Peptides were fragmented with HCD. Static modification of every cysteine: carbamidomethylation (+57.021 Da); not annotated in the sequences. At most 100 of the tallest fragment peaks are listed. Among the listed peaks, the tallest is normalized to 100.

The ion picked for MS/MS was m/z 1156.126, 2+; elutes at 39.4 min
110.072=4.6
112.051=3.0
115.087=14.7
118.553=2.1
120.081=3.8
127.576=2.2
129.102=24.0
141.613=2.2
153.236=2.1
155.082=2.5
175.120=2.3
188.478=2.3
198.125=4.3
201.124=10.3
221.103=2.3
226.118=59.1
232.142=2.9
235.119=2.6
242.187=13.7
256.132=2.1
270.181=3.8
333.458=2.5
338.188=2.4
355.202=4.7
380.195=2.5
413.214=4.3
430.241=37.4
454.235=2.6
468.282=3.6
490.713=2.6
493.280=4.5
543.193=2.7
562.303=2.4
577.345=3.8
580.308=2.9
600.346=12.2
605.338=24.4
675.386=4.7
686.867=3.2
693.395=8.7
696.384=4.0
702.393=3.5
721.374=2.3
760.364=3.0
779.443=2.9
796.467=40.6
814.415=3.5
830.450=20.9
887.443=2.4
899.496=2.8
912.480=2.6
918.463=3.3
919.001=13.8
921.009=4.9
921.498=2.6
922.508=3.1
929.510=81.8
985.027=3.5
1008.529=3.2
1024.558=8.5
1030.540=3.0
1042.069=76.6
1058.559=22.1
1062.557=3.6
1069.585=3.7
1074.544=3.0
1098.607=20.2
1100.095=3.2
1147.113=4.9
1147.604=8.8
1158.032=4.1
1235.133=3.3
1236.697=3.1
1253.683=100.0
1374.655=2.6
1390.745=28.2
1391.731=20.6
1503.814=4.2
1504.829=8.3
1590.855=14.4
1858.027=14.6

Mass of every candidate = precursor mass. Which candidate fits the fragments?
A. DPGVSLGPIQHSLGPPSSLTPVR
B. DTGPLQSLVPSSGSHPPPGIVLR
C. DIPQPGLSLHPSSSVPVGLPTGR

C. Matched ions (b and y): 2 for A, 3 for B and 17 for C.

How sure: 0.99
Annotated peaks: 175.120 (y(1)); 232.142 (y(2)); 430.241 (y(4)); 600.346 (y(6)); 796.467 (y(8)); 1069.585 (y(11)); 1253.683 (y(13)); 1390.745 (y(14)); 1503.814 (y(15)); 1590.855 (y(16)); 1858.027 (y(19)); 929.510 (y(19)²⁺); 1042.069 (y(21)²⁺); 1098.607 (y(22)²⁺); 454.235 (b(4)); 921.498 (b(9)); 1058.559 (b(10)); 413.214 (y(4)-NH3); 779.443 (y(8)-NH3); 686.867 (y(14)-H2O²⁺); 921.009 (y(19)-NH3²⁺); 985.027 (y(20)-NH3²⁺); 201.124 (a(2)); 1147.113 (p-H2O²⁺); 1147.604 (p-NH3²⁺); 155.082 (PG internal); 198.125 (PQ-CO internal); 226.118 (PQ internal); 235.119 (HP internal); 270.181 (VGL internal); 380.195 (PQPG internal); 468.282 (PGLSL internal); 493.280 (PQPGL internal); 580.308 (PQPGLS internal); 605.338 (PGLSLH internal); 110.072 (imm. H)